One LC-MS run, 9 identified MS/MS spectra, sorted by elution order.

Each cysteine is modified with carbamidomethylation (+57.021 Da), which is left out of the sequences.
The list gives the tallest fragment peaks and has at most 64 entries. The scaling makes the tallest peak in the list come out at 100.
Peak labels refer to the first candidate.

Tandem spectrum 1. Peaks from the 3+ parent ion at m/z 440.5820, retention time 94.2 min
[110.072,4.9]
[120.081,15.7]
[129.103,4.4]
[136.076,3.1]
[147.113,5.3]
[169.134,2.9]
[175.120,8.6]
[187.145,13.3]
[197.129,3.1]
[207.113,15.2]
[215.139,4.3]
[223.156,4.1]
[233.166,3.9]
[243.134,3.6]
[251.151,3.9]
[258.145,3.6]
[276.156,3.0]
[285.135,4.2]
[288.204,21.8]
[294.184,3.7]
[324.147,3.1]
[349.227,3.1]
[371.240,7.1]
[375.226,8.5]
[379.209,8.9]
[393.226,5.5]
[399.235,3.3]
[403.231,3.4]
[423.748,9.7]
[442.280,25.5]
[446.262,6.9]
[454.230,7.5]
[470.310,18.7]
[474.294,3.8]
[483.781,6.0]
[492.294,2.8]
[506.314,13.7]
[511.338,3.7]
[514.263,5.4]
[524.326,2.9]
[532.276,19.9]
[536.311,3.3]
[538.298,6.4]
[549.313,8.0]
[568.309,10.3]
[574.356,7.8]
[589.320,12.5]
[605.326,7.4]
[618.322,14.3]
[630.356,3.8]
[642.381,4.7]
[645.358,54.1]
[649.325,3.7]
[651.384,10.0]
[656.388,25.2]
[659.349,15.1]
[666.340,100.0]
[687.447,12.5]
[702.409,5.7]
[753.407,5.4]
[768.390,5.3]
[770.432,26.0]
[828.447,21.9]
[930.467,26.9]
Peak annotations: 147.113: y1 | 276.156: y2 | 375.226: y3 | 474.294: y4 | 589.320: y5 | 702.409: y6 | 618.322: b5 | 129.103: y1-H2O | 258.145: y2-H2O | 454.230: b4-NH3 | 120.081: imm(F)
Best hit: KNEVFLDVVEK - 90%

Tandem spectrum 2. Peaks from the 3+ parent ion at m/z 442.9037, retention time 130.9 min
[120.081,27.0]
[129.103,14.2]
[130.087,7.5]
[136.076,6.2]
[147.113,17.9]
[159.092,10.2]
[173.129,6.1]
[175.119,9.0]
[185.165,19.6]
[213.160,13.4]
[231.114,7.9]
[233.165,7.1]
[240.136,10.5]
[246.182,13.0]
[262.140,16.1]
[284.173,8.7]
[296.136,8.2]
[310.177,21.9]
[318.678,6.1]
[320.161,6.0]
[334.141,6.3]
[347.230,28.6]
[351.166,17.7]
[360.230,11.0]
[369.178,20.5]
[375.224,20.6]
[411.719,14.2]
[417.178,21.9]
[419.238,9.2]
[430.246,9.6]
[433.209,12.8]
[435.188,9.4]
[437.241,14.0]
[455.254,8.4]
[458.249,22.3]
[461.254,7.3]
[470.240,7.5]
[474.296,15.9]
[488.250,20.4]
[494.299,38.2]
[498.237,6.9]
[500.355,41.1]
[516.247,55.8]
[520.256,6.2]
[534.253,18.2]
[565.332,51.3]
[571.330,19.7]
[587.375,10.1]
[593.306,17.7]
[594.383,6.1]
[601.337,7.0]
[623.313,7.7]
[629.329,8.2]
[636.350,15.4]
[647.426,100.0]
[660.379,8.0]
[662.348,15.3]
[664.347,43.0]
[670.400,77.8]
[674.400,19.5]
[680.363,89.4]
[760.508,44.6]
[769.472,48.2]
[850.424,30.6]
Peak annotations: 147.113: y1 | 246.182: y2 | 347.230: y3 | 494.299: y4 | 565.332: y5 | 680.363: y6 | 534.253: b4 | 129.103: y1-H2O | 130.087: y1-NH3 | 662.348: y6-H2O | 240.136: b2-H2O | 369.178: b3-H2O | 516.247: b4-H2O | 629.329: b5-H2O | 320.161: int. AFT | 334.141: int. DAF | 435.188: int. DAFT | 120.081: imm(F)
Best hit: EKEFLDAFTVK - 99%

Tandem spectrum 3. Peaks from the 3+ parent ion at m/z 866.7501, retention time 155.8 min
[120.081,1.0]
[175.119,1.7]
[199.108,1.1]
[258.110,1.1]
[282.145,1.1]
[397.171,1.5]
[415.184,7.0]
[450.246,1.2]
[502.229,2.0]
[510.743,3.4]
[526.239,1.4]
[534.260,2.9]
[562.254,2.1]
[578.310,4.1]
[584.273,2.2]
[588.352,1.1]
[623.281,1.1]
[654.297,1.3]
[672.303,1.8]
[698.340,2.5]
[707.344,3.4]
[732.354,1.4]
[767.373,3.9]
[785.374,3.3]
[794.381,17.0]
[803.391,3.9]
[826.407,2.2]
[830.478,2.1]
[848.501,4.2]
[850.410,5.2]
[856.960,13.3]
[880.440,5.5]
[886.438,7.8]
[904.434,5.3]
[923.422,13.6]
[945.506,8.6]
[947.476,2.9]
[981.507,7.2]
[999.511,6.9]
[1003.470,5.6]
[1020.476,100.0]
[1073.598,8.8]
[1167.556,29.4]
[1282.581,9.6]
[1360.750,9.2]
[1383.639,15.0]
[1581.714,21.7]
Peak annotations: 175.119: y1 | 450.246: y3 | 578.310: y4 | 707.344: y5 | 794.381: y6 | 923.422: y7 | 1020.476: y8 | 510.743: y8(2+) | 1167.556: y9 | 584.273: y9(2+) | 1282.581: y10 | 1383.639: y11 | 1581.714: y13 | 502.229: b6 | 803.391: b9 | 904.434: b10 | 672.303: b8-H2O | 785.374: b9-H2O | 886.438: b10-H2O | 999.511: b11-H2O | 199.108: int. PT | 258.110: int. EQ | 415.184: int. PTTD | 562.254: int. PTTDF | 120.081: imm(F)
Best hit: ATSGNASTLTIPTTDFPESEQQFR - 99%

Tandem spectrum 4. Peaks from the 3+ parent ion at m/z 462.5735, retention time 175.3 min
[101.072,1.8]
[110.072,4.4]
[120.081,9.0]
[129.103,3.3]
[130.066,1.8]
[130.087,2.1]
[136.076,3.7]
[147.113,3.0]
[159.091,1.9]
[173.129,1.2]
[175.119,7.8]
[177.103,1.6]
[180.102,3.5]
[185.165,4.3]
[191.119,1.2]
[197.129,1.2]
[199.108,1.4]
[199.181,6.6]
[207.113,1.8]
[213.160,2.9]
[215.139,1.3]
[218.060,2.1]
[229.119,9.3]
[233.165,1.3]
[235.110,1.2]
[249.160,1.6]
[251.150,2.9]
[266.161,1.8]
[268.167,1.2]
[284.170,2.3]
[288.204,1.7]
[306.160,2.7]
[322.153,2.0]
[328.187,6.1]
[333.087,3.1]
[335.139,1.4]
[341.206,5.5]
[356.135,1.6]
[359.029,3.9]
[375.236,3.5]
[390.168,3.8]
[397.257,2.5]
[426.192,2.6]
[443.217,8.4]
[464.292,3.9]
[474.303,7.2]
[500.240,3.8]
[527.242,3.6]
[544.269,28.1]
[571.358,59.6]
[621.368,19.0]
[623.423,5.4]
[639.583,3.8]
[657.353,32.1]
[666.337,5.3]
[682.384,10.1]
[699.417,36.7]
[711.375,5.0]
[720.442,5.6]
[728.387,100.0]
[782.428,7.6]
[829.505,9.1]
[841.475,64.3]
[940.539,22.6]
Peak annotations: 175.119: y1 | 306.160: y2 | 443.217: y3 | 544.269: y4 | 657.353: y5 | 728.387: y6 | 841.475: y7 | 940.539: y8 | 218.060: b2 | 333.087: b3 | 426.192: y3-NH3 | 527.242: y4-NH3 | 185.165: int. LV-CO | 197.129: int. LT-H2O | 213.160: int. LV | 215.139: int. LT | 229.119: int. DL | 328.187: int. DLV | 110.072: imm(H)
Best hit: GCDLVIALTHMR - 99%

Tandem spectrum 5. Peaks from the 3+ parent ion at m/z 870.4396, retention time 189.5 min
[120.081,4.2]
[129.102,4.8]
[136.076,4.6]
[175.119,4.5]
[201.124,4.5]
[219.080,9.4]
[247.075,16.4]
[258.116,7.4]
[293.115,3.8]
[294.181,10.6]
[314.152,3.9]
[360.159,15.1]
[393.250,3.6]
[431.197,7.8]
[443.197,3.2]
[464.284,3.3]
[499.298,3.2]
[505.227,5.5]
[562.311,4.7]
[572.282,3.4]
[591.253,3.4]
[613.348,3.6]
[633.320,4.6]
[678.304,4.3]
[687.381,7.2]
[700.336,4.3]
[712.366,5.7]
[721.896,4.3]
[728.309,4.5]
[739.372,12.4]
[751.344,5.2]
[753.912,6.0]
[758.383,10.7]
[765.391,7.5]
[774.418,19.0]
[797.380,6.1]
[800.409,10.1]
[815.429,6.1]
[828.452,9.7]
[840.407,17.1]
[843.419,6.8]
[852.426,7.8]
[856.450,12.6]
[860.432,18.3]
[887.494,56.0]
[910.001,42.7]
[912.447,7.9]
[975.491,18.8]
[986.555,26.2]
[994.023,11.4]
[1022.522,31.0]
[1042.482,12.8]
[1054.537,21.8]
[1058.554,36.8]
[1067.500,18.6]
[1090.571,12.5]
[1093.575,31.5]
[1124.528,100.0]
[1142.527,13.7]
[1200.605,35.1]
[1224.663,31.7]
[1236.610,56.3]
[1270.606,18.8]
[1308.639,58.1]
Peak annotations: 294.181: y2 | 393.250: y3 | 464.284: y4 | 712.366: y6 | 1236.610: y11 | 975.491: y17(2+) | 1054.537: y19(2+) | 247.075: b2 | 360.159: b3 | 431.197: b4 | 856.450: b16(2+) | 129.102: y1-H2O | 912.447: b17-NH3(2+) | 219.080: a2 | 120.081: imm(F)
Best hit: DMLAAGTTEVDLRPIQEGM[+15.9949]TAVFK - 90%

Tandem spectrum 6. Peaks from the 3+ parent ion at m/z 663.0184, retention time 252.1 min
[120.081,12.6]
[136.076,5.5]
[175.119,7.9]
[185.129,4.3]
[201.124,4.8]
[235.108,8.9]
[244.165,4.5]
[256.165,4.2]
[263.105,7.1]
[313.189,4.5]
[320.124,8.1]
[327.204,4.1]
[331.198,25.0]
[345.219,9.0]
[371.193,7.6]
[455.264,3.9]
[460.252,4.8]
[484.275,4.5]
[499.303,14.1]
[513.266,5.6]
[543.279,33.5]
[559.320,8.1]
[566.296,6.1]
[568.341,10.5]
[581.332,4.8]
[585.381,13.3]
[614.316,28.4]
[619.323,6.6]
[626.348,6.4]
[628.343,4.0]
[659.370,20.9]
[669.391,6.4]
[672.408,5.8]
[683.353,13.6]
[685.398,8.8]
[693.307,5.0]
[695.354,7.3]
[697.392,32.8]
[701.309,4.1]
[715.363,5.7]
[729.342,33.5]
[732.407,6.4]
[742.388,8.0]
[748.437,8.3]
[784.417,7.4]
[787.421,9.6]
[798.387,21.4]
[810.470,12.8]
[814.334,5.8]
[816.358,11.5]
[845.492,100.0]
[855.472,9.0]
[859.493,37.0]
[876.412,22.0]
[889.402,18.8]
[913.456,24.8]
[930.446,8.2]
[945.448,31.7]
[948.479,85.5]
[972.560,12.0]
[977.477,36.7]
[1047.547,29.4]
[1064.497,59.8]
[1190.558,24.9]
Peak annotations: 331.198: y3 | 543.279: y5 | 614.316: y6 | 729.342: y7 | 876.412: y8 | 1064.497: y10 | 185.129: b2 | 256.165: b3 | 327.204: b4 | 568.341: b7 | 697.392: b8 | 810.470: b9 | 313.189: y3-H2O | 371.193: int. LGAE | 120.081: imm(F)
Best hit: LAAALGAEIISTFDAPDPSK - 99%
Likely interfering peptide: AKNEILDEVISLSQVTPK, 3+, precursor 662.04. Ions: 244.165: y2 | 659.370: y6 | 669.391: b6 | 784.417: b7 | 859.493: y8

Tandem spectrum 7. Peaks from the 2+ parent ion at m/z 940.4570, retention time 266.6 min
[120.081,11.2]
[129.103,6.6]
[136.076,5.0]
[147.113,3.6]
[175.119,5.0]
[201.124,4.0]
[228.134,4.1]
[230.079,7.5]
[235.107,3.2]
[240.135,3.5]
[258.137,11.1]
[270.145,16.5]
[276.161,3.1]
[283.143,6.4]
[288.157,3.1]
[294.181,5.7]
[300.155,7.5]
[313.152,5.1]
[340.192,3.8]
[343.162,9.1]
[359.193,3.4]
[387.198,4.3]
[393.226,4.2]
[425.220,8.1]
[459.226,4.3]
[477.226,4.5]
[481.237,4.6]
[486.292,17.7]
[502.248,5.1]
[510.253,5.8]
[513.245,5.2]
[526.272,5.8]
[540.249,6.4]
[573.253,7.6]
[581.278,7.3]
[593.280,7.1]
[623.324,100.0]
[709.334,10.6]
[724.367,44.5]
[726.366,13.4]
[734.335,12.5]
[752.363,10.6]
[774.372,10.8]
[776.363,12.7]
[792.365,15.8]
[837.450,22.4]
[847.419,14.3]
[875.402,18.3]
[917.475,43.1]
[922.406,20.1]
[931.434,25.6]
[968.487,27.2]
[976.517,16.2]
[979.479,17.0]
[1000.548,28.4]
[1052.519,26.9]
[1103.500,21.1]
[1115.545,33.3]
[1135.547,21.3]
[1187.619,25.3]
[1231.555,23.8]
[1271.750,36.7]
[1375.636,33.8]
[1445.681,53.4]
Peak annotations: 147.113: y1 | 294.181: y2 | 425.220: y3 | 526.272: y4 | 623.324: y5 | 724.367: y6 | 837.450: y7 | 968.487: y8 | 1115.545: y9 | 1445.681: y13 | 288.157: b3 | 129.103: y1-H2O | 593.280: y10-NH3(2+) | 270.145: b3-H2O | 931.434: p-H2O(2+) | 300.155: int. TPT | 120.081: imm(F)
Best hit: TSVFAGDSFMLTPTMFK - 99%

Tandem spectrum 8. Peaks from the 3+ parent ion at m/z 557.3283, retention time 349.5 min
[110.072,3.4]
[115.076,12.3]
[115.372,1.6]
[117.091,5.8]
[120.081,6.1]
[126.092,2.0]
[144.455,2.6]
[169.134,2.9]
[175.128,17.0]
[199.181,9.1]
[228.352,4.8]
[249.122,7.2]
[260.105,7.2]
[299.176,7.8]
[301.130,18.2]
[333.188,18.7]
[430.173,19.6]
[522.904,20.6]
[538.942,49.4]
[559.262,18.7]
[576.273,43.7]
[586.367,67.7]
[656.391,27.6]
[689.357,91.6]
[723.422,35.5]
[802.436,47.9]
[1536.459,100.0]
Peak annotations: 333.188: y3 | 576.273: y5 | 689.357: y6 | 802.436: y7 | 199.181: a2 | 260.105: int. AGM
Best hit: LLAGMAVLVLLQDGTR - 90%

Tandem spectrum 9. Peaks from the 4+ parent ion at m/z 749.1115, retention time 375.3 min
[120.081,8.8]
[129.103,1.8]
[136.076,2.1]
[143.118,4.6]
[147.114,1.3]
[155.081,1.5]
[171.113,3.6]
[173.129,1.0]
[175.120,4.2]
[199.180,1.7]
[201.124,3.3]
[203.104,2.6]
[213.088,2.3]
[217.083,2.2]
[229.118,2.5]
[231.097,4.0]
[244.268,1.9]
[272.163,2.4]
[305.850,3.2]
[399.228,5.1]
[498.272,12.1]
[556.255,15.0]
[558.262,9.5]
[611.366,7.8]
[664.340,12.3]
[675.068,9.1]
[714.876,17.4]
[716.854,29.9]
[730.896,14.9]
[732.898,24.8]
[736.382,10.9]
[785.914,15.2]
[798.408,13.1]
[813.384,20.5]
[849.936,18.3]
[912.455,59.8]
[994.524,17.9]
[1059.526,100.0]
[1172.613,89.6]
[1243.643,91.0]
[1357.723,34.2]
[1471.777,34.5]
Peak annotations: 175.120: y1 | 556.255: y4 | 813.384: y6 | 912.455: y7 | 1059.526: y8 | 1172.613: y9 | 1243.643: y10 | 1471.777: y12 | 736.382: y12(2+) | 785.914: y13(2+) | 849.936: y15(2+) | 171.113: b2 | 272.163: b3 | 143.118: a2 | 173.129: int. VT-CO | 201.124: int. VT | 203.104: int. TE-CO | 213.088: int. TE-H2O | 217.083: int. TD | 229.118: int. DL | 231.097: int. TE | 399.228: int. AVDL | 120.081: imm(F)
Best hit: AVTEEAMEAFTDGAVDLALFVEKHEDR - 90%

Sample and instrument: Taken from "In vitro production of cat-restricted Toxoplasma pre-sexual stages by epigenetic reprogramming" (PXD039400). Species in the dataset: Homo sapiens and Toxoplasma gondii RH. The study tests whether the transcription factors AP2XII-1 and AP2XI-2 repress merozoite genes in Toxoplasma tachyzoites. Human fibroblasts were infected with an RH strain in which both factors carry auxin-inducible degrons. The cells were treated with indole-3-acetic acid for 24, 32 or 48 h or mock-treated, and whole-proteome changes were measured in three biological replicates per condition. Experimental condition: strain: RH AP2XII-1 mAID / AP2XI-2 mAID; material: infected human foreskin fibroblast cells; genotype: AP2XII-1 and AP2XI-2 conditional double knockdown (auxin-inducible degron); treatment: indole-3-acetic acid (AP2 depletion); time: 48 h; medium: DMEM with 10% fetal bovine serum. The sample was digested using trypsin. MS instrument: Q Exactive HF.